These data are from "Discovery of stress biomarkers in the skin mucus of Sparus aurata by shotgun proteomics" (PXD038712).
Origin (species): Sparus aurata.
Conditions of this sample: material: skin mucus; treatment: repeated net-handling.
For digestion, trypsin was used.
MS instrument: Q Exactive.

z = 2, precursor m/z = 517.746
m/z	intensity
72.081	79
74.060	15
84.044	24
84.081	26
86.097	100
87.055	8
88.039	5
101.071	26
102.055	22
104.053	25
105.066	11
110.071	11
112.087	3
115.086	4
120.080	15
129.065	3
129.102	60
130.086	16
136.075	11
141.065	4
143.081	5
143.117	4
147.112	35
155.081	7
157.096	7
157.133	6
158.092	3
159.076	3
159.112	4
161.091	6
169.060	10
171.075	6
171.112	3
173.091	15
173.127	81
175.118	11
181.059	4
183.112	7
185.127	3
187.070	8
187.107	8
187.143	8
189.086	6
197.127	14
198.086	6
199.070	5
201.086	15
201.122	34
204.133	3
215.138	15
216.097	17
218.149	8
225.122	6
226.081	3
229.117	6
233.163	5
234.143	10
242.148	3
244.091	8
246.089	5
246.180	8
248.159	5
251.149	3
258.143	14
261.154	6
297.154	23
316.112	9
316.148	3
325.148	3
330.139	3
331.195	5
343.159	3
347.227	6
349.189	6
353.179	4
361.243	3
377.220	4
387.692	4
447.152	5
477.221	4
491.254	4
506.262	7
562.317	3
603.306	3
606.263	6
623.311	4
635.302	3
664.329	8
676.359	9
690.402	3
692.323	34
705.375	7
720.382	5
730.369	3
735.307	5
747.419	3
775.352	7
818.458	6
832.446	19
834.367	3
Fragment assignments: 147.112 (y1); 246.180 (y2); 377.220 (y3); 506.262 (y4); 635.302 (y5); 692.323 (y6); 187.070 (b2); 244.091 (b3); 343.159 (b4); 129.102 (y1-H2O); 130.086 (y1-NH3); 169.060 (b2-H2O); 226.081 (b3-H2O); 325.148 (b4-H2O); 102.055 (a1); 159.076 (a2); 216.097 (a3); 316.112 (internal-GEE); 447.152 (internal-GEEM); 72.081 (immonium V); 84.044 (immonium E-H2O); 84.081 (immonium K-NH3); 104.053 (immonium M)
Match: EGGVGEEMVK
ID confidence: 99%
Modifications: none; Elemental formula: C42H71N11O17S; Calculated mass: 1033.4750 Da; Intensity explained: 36%; Cleavages seen: 8 of 9; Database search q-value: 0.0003; Protein: Rapunzel 5 (rpz5, A0A671W2N1); Protein's organism: Sparus aurata; Precursor neutral mass: 1033.477 Da; Order not fixed by the main ion series: E1-G2
Looks chimeric with: SLGVNSQISK [z=2] - 201.122 (b2); 234.143 (y2); 258.143 (b3); 347.227 (y3); 562.317 (y5); 676.359 (y6); 832.446 (y8)